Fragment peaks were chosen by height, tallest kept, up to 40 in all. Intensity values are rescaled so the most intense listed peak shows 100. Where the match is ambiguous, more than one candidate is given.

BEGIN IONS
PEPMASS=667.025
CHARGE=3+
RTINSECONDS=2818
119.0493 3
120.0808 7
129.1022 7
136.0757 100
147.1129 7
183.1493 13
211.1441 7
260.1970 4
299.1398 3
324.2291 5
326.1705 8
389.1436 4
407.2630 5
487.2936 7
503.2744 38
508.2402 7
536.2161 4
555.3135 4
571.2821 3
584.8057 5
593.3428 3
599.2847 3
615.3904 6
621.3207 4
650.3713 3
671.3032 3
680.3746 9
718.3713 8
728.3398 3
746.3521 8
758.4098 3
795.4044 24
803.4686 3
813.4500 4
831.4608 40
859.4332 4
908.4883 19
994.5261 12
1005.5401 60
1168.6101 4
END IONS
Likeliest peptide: TDKPILYYPLDSWFIK
Reliability: high
PTMs: none; Chemical formula: C99H143N19O25; Intensity explained: 89%; Bonds covered: 10 of 15; Species: Cellulophaga lytica; Order taken from the database: T1-I5, L6-Y7
Identified fragments:
y1	147.1129
y2	260.1970
y3	407.2630
y4	593.3428
y5	680.3746
y6	795.4044
y7	908.4883
y8	1005.5401
y8 2+	503.2744
y9	1168.6101
y9 2+	584.8057
b5	555.3135
b7	831.4608
b8	994.5261
y1-H2O	129.1022
b7-H2O	813.4500
a7	803.4686
internal-PI-CO	183.1493
internal-PI	211.1441
internal-PIL	324.2291
internal-PLD	326.1705
internal-DSW	389.1436
internal-PILY	487.2936
internal-DSWF	536.2161
internal-PLDSW	599.2847
internal-PLDSWF	746.3521
imm F	120.0808
imm Y	136.0757

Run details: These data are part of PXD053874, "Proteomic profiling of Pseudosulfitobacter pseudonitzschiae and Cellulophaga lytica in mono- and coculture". The study's record names Cellulophaga lytica and Pseudosulfitobacter pseudonitzschiae. Sample details: material: cells from agar colonies; medium: RMAR agar (1.2% agar). The proteins had been digested by trypsin. Instrument used: Orbitrap Exploris 480. Fragmentation used: HCD.